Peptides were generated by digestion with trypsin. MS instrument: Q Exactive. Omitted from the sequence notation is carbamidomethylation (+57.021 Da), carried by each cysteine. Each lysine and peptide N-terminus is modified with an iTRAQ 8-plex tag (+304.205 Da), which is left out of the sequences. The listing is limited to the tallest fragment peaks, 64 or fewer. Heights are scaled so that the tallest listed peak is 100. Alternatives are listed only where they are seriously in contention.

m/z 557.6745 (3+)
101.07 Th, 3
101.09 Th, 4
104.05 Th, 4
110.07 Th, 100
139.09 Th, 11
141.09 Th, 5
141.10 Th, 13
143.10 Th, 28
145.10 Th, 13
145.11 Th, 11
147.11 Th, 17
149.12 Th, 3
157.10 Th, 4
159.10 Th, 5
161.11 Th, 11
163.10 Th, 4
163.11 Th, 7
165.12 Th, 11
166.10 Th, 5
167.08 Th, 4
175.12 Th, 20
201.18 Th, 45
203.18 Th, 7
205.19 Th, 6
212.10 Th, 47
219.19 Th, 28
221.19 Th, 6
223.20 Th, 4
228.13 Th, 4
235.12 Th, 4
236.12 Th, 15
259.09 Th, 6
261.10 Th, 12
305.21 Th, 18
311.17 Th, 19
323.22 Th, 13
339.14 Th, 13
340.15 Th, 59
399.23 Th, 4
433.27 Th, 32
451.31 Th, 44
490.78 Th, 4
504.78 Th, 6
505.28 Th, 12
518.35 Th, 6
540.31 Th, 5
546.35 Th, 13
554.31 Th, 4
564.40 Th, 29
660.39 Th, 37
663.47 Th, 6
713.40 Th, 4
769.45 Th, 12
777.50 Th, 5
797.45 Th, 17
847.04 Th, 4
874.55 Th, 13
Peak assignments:
451.31	y1 +K
564.40	y2 +I
663.47	y3 +V
777.50	y4 +N
874.55	y5 +P
433.27	b1 +Q
546.35	b2 +L
660.39	b3 +N
797.45	b4 +H
399.23	b4^2+
504.78	b6^2+ +PN
554.31	b7^2+ +V
518.35	a2
769.45	a4
311.17	internal-PNV
101.07	Q immonium
110.07	H immonium
305.21	intact tag
Sequences that fit:
1) QLNHPNVIK (0.99)
Chemical formula: C61[13C]14H127N21[15N]2O19 | Monoisotopic mass: 1670.0089 Da | Mass error: -4.3 ppm | Share of listed intensity explained: 44% | Backbone bonds with an ion: 8 of 8 | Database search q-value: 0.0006 | Protein's organism: Ctenopharyngodon idella